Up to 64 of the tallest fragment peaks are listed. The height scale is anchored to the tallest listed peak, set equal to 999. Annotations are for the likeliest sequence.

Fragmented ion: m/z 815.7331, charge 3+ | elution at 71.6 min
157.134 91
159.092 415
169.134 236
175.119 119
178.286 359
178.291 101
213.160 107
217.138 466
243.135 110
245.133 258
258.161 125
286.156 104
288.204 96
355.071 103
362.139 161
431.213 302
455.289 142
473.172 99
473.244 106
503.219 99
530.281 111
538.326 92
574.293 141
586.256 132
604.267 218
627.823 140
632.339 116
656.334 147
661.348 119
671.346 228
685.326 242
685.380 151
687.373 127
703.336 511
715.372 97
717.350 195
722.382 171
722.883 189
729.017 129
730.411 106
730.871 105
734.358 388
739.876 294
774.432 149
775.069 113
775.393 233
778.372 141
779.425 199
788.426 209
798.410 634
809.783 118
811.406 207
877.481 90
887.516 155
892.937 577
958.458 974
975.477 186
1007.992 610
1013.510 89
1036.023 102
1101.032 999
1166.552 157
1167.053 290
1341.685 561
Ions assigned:
175.119	y1+ +R
288.204	y2+ +L
730.411	y6+
877.481	y7+ +F
1341.685	y11+
671.346	y11++
739.876	y12++ +H
811.406	y13++ +E(me)
892.937	y14++ +Y
958.458	y15++ +M
1007.992	y16++ +V
1101.032	y17++ +W
734.358	y17+++
1166.552	y18++ +M
245.133	b2+ +IM
431.213	b3+ +W
530.281	b4+ +V
730.871	y12-H2O++
217.138	a2+
243.135	EL internal
258.161	WV-CO internal
286.156	WV internal
159.092	immonium W
1167.053	y18++ iso1
Assignment: IMWVMYE(me)HPETHFEELALR (prob. 0.90)
Mods: methylation on E7
Formula: C113H165N27O30S2
Calculated monoisotopic mass: 2444.1657 Da
Intensity explained: 53%
Bonds covered: 12 of 18
Precursor neutral mass: 2444.177 Da

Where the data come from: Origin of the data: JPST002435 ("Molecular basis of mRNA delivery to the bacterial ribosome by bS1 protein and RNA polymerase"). This sample is of Escherichia coli origin. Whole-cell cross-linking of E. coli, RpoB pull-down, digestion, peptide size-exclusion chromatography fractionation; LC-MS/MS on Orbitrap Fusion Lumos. The sample: fraction: peptide SEC fraction 8. Protein cleavage by trypsin. Acquisition details: instrument Orbitrap Fusion Lumos, fragmentation HCD.